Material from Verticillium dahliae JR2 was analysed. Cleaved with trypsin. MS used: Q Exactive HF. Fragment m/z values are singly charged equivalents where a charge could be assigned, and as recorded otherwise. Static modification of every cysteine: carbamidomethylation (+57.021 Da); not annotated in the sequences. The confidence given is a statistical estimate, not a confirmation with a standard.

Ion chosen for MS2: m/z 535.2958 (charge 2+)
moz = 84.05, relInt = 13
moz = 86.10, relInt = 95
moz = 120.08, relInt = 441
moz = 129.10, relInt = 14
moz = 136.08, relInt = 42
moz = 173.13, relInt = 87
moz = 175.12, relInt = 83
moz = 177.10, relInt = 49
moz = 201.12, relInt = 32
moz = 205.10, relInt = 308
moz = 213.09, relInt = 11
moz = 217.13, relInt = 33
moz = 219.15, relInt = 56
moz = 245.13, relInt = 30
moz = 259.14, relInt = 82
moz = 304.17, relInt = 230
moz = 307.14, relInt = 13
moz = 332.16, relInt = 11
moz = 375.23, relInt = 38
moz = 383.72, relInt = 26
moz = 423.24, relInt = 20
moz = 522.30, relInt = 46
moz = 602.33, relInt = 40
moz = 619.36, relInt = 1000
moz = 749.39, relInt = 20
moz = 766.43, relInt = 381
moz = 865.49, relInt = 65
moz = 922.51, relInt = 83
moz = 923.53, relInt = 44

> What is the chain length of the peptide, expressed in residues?
It contains 9 residues.

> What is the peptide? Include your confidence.
FGVFPFSLR (firm)

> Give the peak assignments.
mz,ion
619.36,y5
120.08,imm F
766.43,y6
205.10,b2
304.17,b3
86.10,imm L/I
173.13,internal SL-CO
175.12,y1
922.51,y8
865.49,y7
177.10,a2
522.30,y4
602.33,y5-NH3
375.23,y3
217.13,internal FP-CO
201.12,internal SL
245.13,internal FP
383.72,y6^2
749.39,y6-NH3
332.16,internal PFS

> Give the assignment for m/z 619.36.
The peak at m/z 619.36 belongs to y5, i.e. the last 5 residues (PFSLR), charge 1+.

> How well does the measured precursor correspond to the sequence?
+1.3 ppm, based on a calculated m/z of 535.2951.

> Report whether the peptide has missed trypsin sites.
No missed cleavages.

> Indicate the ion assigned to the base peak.
For m/z 619.36, the assignment is y5: the last 5 residues (PFSLR), charge 1+.